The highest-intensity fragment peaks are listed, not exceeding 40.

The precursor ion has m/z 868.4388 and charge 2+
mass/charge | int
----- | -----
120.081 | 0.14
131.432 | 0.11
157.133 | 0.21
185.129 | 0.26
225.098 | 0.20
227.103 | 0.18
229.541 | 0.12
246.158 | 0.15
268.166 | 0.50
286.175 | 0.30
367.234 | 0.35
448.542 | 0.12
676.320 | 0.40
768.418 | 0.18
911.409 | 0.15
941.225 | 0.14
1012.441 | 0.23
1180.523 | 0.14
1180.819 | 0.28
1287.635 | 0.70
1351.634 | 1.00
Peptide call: ALTVPELTQQM[Oxidation]FDAR
Confidence: 90%
Elemental formula: C75H122N20O25S
Monoisotopic mass: 1734.8611 Da
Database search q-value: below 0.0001
Protein: Tubulin beta-6 chain (TUBB6, Q9BUF5)
Order not shown by the fragments: A1-L2, P5-L7, Q9-D13, A14-R15
Assignments: imm F = 120.081; a2 = 157.133; b2 = 185.129; internal PE = 227.103; y2 = 246.158; b3-H2O = 268.166; b3 = 286.175; b4-H2O = 367.234; y11^2 = 676.320; y7 = 911.409; y8 = 1012.441; y11-CH4SO = 1287.635; y11 = 1351.634

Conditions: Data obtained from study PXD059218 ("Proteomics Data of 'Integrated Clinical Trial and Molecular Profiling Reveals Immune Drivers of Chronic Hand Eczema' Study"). The material is from Homo sapiens. The sample: material: skin. Protein cleavage by trypsin. Fragmentation was carried out by HCD, with Orbitrap Exploris 480 as the instrument.